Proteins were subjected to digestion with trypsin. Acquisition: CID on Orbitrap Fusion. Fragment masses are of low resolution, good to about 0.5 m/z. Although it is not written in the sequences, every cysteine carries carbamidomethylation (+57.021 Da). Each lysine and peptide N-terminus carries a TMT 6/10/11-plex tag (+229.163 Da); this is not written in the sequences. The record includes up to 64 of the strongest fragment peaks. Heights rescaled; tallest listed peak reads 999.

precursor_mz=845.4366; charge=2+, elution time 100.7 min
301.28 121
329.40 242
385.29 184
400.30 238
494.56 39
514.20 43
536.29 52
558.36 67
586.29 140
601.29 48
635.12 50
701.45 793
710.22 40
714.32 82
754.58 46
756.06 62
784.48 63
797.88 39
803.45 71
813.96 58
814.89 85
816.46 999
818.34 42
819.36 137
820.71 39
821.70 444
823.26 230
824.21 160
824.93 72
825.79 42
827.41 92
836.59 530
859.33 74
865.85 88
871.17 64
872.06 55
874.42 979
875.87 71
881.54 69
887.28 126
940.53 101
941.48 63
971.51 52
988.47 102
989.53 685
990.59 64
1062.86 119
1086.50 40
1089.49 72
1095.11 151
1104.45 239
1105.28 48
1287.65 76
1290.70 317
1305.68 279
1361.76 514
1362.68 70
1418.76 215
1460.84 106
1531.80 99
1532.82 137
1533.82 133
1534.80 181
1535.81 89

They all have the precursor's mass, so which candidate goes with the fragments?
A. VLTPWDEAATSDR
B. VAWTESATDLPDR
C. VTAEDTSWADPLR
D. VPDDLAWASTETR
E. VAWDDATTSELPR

VAWDDATTSELPR, option E. Match counts for b and y ions: 3 for A, 8 for B, 4 for C, 2 for D and 19 for E.

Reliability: high, 99%
Assigned peaks: {"816.46": "b5", "874.42": "y8", "701.45": "b4", "989.53": "y9", "836.59": "parent-H2O++", "1361.76": "y12", "1290.70": "y11", "1305.68": "b10", "329.40": "b1", "1104.45": "y10", "400.30": "b2", "1418.76": "b11", "385.29": "y3", "586.29": "b3", "301.28": "a1", "988.47": "b7", "1287.65": "b10-H2O", "1089.49": "b8", "803.45": "y7", "1362.68": "y12 isotope", "558.36": "a3", "990.59": "y9 isotope", "601.29": "y5", "1105.28": "y10 isotope", "514.20": "y4", "1086.50": "y10-H2O"}